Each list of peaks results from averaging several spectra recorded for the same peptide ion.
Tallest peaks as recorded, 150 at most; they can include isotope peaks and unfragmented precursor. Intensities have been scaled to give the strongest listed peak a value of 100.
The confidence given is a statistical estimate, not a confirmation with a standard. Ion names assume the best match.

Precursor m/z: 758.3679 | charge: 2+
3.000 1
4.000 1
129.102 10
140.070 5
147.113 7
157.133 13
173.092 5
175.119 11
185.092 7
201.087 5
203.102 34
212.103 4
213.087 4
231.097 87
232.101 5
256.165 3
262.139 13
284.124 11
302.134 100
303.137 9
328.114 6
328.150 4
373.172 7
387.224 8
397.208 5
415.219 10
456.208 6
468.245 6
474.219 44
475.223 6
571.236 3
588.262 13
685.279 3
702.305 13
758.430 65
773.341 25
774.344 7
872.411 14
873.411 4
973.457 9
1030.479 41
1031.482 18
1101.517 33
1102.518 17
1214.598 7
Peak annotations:
y(1)+ +K 147.113
y(2)+ +D 262.139
y(4)+ +PD 474.219
y(5)+ +N 588.262
y(6)+ +N 702.305
y(7)+ +A 773.341
y(8)+ +V 872.411
y(9)+ +T 973.457
y(10)+ +G 1030.479
y(11)+ +A 1101.517
y(12)+ +L 1214.598
b(2)+ +TE 231.097
b(3)+ +A 302.134
b(4)+ +L 415.219
y(1)-H2O+ 129.102
y(4)-H2O+ 456.208
y(5)-NH3+ 571.236
y(6)-NH3+ 685.279
b(2)-H2O+ 213.087
b(3)-H2O+ 284.124
b(4)-H2O+ 397.208
b(5)-H2O+ 468.245
a(2)+ 203.102
a(4)+ 387.224
int. EA-CO 173.092
int. EA 201.087
int. NP 212.103
int. ALA 256.165
int. PDD 328.114
b(2)+ isotope 232.101
b(3)+ isotope 303.137
y(4)+ isotope 475.223
y(7)+ isotope 774.344
y(8)+ isotope 873.411
y(10)+ isotope 1031.482
y(11)+ isotope 1102.518
Interpretation: TEALAGTVANNPDDK
Conf.: almost certain
PTMs: none
Cleavages seen: 12 of 14
Source protein: Isochorismate synthase MenF (menF, P38051)
Order not shown by the fragments: T1-E2, P12-D13

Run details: The sample comes from Escherichia coli. Precursors were fragmented using HCD.